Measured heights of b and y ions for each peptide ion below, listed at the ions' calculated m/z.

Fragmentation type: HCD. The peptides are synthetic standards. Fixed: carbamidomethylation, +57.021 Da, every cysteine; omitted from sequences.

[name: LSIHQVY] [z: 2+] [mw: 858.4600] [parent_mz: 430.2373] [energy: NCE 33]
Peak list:
182.081[100] <y1>
201.123[16] <b2>
281.150[4] <y2>
290.166[9] <b5^2+>
373.695[2] <y6^2+>
409.208[6] <y3>
451.266[25] <b4>
546.267[26] <y4>
579.325[58] <b5>
659.351[7] <y5>
678.393[11] <b6>
746.383[19] <y6>

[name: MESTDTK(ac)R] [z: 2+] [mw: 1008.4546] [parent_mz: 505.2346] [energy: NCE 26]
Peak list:
175.119[7] <y1>
261.090[42] <b2>
345.224[8] <y2>
348.122[9] <b3>
446.272[11] <y3>
561.299[14] <y4>
662.347[16] <y5>
749.379[100] <y6>
878.421[29] <y7>

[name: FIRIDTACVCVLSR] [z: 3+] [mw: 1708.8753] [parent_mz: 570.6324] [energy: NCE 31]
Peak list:
175.119[8] <y1>
261.160[2] <b2>
262.151[12] <y2>
317.671[8] <y5^2+>
367.205[3] <y6^2+>
373.713[2] <b6^2+>
375.235[29] <y3>
409.232[4] <b7^2+>
417.261[2] <b3>
447.220[5] <y7^2+>
474.303[31] <y4>
489.247[6] <b8^2+>
538.781[1] <b9^2+>
634.334[100] <y5>
645.372[10] <b5>
725.369[6] <y12^2+>
733.403[40] <y6>
746.420[15] <b6>
781.911[1] <y13^2+>
817.457[40] <b7>
893.433[20] <y7>
964.470[2] <y8>
977.487[28] <b8>
1076.556[9] <b9>
1236.586[1] <b10>

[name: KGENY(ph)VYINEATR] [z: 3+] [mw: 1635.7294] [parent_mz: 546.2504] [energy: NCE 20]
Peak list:
175.119[2] <y1>
276.167[7] <y2>
295.648[15] <y5^2+>
336.623[10] <b5^2+>
347.204[24] <y3>
352.190[23] <y6^2+>
386.157[8] <b6^2+>
433.722[11] <y7^2+>
467.689[28] <b7^2+>
476.246[26] <y4>
524.231[13] <b8^2+>
581.252[7] <b9^2+>
590.289[100] <y5>
645.774[11] <b10^2+>
672.239[27] <b5>
703.373[26] <y6>
771.307[74] <b6>
866.437[18] <y7>
934.371[94] <b7>
1047.455[20] <b8>
1161.498[2] <b9>

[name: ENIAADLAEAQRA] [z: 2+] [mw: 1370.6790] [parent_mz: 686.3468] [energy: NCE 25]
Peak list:
244.093[100] <b2>
246.156[20] <y2>
357.177[60] <b3>
374.215[20] <y3>
428.214[20] <b4>
445.252[40] <y4>
499.251[10] <b5>
574.294[50] <y5>
645.331[70] <y6>
758.416[30] <y7>
873.442[50] <y8>
944.480[50] <y9>
1015.517[50] <y10>

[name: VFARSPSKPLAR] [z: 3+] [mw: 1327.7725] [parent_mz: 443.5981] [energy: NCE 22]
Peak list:
175.119[5] <y1>
228.650[54] <y4^2+>
246.156[1] <y2>
247.144[16] <b2>
292.698[5] <y5^2+>
359.240[5] <y3>
373.203[2] <b7^2+>
384.740[2] <y7^2+>
428.256[5] <y8^2+>
437.251[28] <b8^2+>
456.293[100] <y4>
485.777[3] <b9^2+>
506.307[2] <y9^2+>
541.825[76] <y10^2+>
542.319[43] <b10^2+>
561.314[3] <b5>
584.388[2] <y5>
615.359[67] <y11^2+>
671.420[1] <y6>
745.399[22] <b7>
873.494[20] <b8>